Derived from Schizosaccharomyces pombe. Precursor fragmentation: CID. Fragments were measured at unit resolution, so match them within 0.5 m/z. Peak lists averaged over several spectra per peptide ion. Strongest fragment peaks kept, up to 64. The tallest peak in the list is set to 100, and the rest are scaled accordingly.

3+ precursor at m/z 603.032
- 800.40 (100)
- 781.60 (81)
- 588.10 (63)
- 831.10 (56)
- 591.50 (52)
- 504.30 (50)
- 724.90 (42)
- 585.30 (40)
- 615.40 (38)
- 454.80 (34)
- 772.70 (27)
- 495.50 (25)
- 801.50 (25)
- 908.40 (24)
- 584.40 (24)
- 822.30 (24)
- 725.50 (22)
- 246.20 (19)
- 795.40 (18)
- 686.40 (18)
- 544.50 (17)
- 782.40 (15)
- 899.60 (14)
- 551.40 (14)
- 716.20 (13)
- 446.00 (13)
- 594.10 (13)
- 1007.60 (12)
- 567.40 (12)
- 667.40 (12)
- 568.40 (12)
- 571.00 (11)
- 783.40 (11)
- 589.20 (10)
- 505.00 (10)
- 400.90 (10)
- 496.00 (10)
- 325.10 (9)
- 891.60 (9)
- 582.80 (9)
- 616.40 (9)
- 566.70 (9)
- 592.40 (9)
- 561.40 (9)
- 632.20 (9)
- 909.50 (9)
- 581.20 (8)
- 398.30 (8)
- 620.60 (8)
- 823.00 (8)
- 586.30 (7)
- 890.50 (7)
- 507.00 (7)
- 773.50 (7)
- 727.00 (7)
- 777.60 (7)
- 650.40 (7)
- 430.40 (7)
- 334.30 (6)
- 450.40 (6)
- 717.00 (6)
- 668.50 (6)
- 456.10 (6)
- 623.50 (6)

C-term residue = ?
Lysine, i.e. K.

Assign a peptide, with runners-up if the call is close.
  QIINVVQLVNAANALVK (99%)

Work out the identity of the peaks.
y2 at 246.20 | y4 at 430.40 | y5 at 544.50 | y6 at 615.40 | y7 at 686.40 | y8 at 800.40 | y8^2 at 400.90 | y9 at 899.60 | y9^2 at 450.40 | y10^2 at 507.00 | y11^2 at 571.00 | y12^2 at 620.60 | y14^2 at 727.00 | b6 at 667.40 | b7 at 795.40 | b8 at 908.40 | b8^2 at 454.80 | b9 at 1007.60 | b9^2 at 504.30 | b10^2 at 561.40 | b14^2 at 724.90 | b15^2 at 781.60 | b16^2 at 831.10 | b5-NH3 at 551.40 | b6-NH3 at 650.40 | b7-H2O at 777.60 | b8-H2O at 890.50 | b8-H2O^2 at 446.00 | b9-H2O^2 at 495.50 | b11-H2O^2 at 588.10 | b12-H2O^2 at 623.50 | b15-H2O^2 at 772.70 | y6 isotope at 616.40 | y8 isotope at 801.50 | b8 isotope at 909.50

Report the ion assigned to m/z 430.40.
The m/z 430.40 peak is y4, meaning the last 4 residues (ALVK), charge 1+.

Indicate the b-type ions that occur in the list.
b6, b7, b8, b9, b10, b14, b15 and b16.